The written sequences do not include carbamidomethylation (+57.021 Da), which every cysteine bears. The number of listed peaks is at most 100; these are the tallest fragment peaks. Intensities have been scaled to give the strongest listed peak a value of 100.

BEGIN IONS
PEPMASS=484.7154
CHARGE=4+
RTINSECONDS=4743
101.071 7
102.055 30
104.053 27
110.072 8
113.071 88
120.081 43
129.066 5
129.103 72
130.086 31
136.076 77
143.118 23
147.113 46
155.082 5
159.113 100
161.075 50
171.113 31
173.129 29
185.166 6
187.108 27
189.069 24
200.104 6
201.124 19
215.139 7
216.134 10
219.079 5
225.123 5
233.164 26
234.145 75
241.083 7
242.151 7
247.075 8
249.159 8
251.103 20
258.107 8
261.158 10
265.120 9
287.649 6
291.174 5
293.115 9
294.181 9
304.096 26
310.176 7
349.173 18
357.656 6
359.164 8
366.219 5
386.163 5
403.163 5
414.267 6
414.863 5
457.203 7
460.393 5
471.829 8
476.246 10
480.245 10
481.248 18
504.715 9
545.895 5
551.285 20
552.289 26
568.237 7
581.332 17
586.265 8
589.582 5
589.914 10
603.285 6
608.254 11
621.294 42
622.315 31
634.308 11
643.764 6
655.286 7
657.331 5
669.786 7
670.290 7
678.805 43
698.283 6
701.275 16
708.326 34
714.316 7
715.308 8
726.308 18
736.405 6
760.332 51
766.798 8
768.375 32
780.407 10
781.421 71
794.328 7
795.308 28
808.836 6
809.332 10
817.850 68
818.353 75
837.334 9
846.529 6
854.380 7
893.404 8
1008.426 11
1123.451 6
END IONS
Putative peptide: LGMDYDGRPHCGLDDSK
Est. probability: 99%
Modified residues: only the fixed ones | Elemental formula: C79H122N24O29S2 | Monoisotopic mass: 1934.8251 Da | Error: +3.8 ppm | Bonds covered: 11 of 16 | Taxon: Homo sapiens | Order taken from the database: G7-H10, G12-D14
Ion assignments: Imm-M at 104.053 | Imm-H at 110.072 | y1-H2O at 129.103 | y1-NH3 at 130.086 | Imm-Y at 136.076 | a2 at 143.118 | y1 at 147.113 | b2 at 171.113 | y2-H2O at 216.134 | y2 at 234.145 | internal GMD at 304.096 | y3 at 349.173 | y8-H2O^2+ at 457.203 | b15^3+ at 568.237 | y16^3+ at 608.254 | y11^2+ at 621.294 | y6 at 634.308 | y12-NH3^2+ at 670.290 | y12^2+ at 678.805 | y13^2+ at 760.332 | y7 at 794.328 | y14-H2O^2+ at 808.836 | y14-NH3^2+ at 809.332 | y14^2+ at 817.850 | y14^2+ isotope at 818.353

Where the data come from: Species of origin: Homo sapiens. Recorded for this sample: material: colorectal tissue, microdissected cells (FFPE); clinical group: normal mucosa. Enzymatic digestion was performed using trypsin. The peptide ions were fragmented by HCD.